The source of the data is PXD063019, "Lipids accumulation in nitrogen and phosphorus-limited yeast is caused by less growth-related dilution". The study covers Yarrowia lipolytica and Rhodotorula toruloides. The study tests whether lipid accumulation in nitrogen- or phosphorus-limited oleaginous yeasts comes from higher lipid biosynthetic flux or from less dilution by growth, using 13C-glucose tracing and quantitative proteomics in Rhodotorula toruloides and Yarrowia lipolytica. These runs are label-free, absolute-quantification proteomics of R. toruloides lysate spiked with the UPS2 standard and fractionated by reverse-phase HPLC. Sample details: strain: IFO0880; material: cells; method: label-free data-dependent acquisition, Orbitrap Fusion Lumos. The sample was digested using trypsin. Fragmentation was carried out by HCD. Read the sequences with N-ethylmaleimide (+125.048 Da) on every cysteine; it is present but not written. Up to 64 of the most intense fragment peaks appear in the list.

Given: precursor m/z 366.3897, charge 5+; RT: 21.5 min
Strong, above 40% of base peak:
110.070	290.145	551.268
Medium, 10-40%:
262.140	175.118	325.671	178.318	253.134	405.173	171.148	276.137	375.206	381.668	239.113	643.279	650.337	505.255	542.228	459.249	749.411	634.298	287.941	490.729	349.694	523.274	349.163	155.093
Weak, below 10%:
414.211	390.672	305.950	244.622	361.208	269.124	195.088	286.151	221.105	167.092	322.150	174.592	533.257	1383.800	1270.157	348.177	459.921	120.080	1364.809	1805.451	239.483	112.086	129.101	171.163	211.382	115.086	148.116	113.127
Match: ERQHVVVSLHTHN[+0.9840]DR (high)
Mods: deamidation on N13
Elemental formula: C76H122N28O25
Monoisotopic mass: 1826.9136 Da
Error: -0.8 ppm
Matched intensity: 64%
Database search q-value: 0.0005
Precursor neutral mass: 1826.912 Da
Ions assigned: y1 +R (175.118); y2 +D (290.145); y3 +N[+0.9840] (405.173); y4 +H (542.228); y5 +T (643.279); y6(2+) +H (390.672); y8(2+) +SL (490.729); b2 +ER (286.151); b3 +Q (414.211); b4 +H (551.268); b4(2+) (276.137); b5 +V (650.337); b5(2+) (325.671); b6 +V (749.411); b6(2+) (375.206); y6-H2O(2+) (381.668); b2-NH3 (269.124); b4-H2O (533.257); b8-H2O(2+) (459.249); a4 (523.274); int(HT-H2O) (221.105); int(HT) (239.113); immonium H (110.070); immonium R-NH3 (112.086)